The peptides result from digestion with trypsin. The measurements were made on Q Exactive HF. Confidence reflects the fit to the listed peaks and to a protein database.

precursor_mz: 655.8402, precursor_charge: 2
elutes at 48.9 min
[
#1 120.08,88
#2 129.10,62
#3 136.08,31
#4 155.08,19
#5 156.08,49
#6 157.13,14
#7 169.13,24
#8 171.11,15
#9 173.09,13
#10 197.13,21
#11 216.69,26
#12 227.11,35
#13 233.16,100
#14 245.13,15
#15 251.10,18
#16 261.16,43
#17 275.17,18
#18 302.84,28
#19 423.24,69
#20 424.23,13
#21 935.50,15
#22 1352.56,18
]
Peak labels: 120.08 is imm(F), 156.08 is y1, 169.13 is int. PV-CO, 171.11 is int. VA, 197.13 is int. PV, 227.11 is y2, 233.16 is a2, 261.16 is b2, 423.24 is y4
Potential peptides:
1. FILADEAGAPVAH, probability 0.80
Precursor neutral mass: 1309.666 Da